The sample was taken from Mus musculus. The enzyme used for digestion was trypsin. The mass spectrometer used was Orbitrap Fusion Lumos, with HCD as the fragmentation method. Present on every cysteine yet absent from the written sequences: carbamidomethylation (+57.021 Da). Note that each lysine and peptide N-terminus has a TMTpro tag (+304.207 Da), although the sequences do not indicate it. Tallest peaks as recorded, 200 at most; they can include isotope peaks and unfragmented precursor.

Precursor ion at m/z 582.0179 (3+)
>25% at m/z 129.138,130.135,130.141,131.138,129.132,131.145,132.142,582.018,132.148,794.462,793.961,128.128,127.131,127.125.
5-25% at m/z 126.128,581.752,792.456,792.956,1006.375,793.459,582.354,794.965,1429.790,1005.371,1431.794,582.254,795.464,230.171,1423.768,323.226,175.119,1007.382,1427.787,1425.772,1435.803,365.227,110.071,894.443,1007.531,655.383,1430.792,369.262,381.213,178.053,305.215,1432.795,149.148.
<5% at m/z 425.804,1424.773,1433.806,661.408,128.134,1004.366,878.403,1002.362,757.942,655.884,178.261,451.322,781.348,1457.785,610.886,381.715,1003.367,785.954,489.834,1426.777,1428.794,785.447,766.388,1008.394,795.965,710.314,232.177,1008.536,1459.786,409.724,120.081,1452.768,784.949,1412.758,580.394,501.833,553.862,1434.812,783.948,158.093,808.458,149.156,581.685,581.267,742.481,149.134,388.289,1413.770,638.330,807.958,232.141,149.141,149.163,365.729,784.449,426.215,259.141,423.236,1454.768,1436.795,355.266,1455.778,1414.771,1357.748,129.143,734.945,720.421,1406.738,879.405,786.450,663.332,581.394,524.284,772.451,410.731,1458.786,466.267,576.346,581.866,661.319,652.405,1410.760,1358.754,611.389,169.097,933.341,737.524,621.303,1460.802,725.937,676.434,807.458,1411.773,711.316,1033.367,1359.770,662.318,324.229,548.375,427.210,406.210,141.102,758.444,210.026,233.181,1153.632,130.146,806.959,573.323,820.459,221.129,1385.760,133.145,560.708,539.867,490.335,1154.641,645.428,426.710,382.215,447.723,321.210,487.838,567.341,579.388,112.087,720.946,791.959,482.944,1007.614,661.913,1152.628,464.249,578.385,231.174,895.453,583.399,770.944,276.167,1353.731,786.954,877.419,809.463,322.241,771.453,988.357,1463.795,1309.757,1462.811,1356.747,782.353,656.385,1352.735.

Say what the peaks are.
* 175.12 = y1 +R
* 276.17 = y2 +T
* 423.24 = y3 +F
* 524.28 = y4 +T
* 638.33 = y5 +N
* 766.39 = y6 +Q
* 894.44 = y7 +Q
* 447.72 = y7^2
* 1007.53 = y8 +I
* 737.52 = b1 +K
* 369.26 = b1^2
* 425.80 = b2^2 +I
* 489.83 = b3^2 +Q
* 553.86 = b4^2 +Q
* 610.89 = b5^2 +N
* 661.41 = b6^2 +T
* 734.95 = b7^2 +F
* 158.09 = y1-NH3
* 259.14 = y2-NH3
* 406.21 = y3-NH3
* 621.30 = y5-NH3
* 877.42 = y7-NH3
* 652.41 = b6-H2O^2
* 725.94 = b7-H2O^2
* 576.35 = prec-NH3^3
* 582.02 = prec^3
* 112.09 = R-NH3 immonium
* 120.08 = F immonium
* 305.22 = intact tag
* 126.13 = reporter ion
* 127.13 = reporter ion
* 127.13 = reporter ion
* 128.13 = reporter ion
* 128.13 = reporter ion
* 129.13 = reporter ion
* 129.14 = reporter ion
* 129.14 = reporter ion
* 130.14 = reporter ion
* 130.14 = reporter ion
* 130.15 = reporter ion
* 131.14 = reporter ion
* 131.15 = reporter ion
* 132.14 = reporter ion
* 132.15 = reporter ion
* 133.15 = reporter ion
* 490.34 = b3^2 iso1
* 582.35 = prec^3 iso1
* 611.39 = b5^2 iso1
* 661.91 = b6^2 iso1
* 895.45 = y7 iso1
* 1008.54 = y8 iso1

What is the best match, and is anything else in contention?
KIQQNTFTR
Confidence: 0.99